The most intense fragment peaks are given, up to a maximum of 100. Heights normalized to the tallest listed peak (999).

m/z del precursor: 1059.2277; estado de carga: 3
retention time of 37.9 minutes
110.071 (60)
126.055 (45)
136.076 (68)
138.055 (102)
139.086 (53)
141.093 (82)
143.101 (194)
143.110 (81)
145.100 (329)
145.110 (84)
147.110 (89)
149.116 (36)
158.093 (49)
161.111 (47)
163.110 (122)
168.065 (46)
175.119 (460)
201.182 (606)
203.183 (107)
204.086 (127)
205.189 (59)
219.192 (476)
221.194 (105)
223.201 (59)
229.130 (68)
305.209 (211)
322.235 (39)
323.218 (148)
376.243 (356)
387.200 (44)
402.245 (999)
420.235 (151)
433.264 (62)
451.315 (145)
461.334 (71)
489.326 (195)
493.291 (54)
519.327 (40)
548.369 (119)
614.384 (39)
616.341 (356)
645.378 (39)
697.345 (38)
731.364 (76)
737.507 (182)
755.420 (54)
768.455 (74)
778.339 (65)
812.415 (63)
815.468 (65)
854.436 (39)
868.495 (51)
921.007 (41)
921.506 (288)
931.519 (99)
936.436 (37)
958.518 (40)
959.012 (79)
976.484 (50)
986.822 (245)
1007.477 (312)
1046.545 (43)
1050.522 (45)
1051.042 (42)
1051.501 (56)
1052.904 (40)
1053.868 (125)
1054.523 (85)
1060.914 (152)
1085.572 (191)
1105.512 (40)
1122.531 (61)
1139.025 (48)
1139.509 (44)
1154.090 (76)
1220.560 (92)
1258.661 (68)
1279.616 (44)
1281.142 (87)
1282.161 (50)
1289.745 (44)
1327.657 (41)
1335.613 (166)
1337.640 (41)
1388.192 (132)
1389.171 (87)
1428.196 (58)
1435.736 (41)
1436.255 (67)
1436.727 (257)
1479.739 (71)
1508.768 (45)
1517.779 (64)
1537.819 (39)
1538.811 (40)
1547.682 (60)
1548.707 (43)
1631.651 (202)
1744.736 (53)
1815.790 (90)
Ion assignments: imm. Y at 136.076, y1-NH3 at 158.093, y1 at 175.119, y2-NH3 at 229.130, y4 at 402.245, y6 at 616.341, b6(2+) at 645.378, y7 at 731.364, b1 at 737.507, b9(2+) at 815.468, b11(2+) at 921.506, y9 at 1007.477, b6 at 1289.745
Assignment: (+304.21)-K(+304.21)YGGQFPSRPDNVNFEDVDGVAR [90%]
Molecular formula: C126[13C]14H215N39[15N]2O43
Mass error: +9.6 ppm
Neutral mass: 3174.661 Da
Cleavage: one end was not made by the enzyme
Residues the ladder does not order: Y2-F6, P7-R9, P10-D11, N12-N14, F15-E16, V18-D19, G20-A22

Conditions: The biological source of the sample is Penaeus vannamei. Sample details: material: hepatopancreas; treatment: white spot syndrome virus infection; time: 12 h post infection. The proteins underwent trypsin digestion. Instrument for these spectra: Q Exactive HF.